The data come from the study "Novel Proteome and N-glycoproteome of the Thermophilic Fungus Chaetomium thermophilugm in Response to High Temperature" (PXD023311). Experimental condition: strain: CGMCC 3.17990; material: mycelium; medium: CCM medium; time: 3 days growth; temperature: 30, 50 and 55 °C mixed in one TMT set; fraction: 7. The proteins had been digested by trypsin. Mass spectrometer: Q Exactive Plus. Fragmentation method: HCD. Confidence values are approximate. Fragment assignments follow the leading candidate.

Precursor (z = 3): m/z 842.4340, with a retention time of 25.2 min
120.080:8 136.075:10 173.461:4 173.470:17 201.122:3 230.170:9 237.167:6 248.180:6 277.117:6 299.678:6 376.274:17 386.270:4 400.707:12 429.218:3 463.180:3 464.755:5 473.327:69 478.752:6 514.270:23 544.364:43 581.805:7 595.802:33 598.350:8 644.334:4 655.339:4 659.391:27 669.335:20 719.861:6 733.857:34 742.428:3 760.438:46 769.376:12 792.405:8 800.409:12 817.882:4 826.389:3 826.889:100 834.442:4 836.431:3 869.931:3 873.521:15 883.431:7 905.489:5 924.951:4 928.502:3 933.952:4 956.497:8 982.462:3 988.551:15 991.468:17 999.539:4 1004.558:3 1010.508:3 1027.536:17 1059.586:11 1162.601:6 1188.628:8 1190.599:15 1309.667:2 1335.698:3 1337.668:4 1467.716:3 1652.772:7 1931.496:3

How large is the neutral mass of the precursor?
Taking the proton mass 1.00728 off the m/z and then multiplying by 3 gives 2524.280 Da.

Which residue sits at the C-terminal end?
Lysine, i.e. K.

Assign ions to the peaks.
376.274: y1 +K[TMT6plex]; 473.327: y2 +P; 237.167: y2++; 544.364: y3 +A; 659.391: y4 +D; 760.438: y5 +T; 873.521: y6 +I; 988.551: y7 +D; 1059.586: y8 +A; 1188.628: y9 +E; 1335.698: y10 +F; 386.270: b1 +[TMT6plex]-R; 598.350: b3 +PD; 299.678: b3++; 800.409: b5 +SD; 400.707: b5++; 429.218: b6++ +G; 956.497: b7 +V; 478.752: b7++; 1027.536: b8 +A; 514.270: b8++; 1190.599: b9 +Y; 595.802: b9++; 1337.668: b10 +F; 669.335: b10++; 733.857: b11++ +E; 769.376: b12++ +A; 1652.772: b13 +D; 826.889: b13++; 883.431: b14++ +I; 933.952: b15++ +T; 991.468: b16++ +D; 742.428: y5-H2O; 1010.508: b8-NH3; 817.882: b13-H2O++; 924.951: b15-H2O++; 982.462: b16-H2O++; 928.502: a7; 999.539: a8; 1162.601: a9; 1309.667: a10; 836.431: precursor-H2O+++; 277.117: int(FE); 463.180: int(FEAD); 120.080: F immonium; 136.075: Y immonium; 230.170: whole tag

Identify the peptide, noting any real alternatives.
[TMT6plex]-RPDSDGVAYFEADITDAPK[TMT6plex] [very high, 99%]

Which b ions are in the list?
b1, b3, b5, b6, b7, b8, b9, b10, b11, b12, b13, b14, b15 and b16.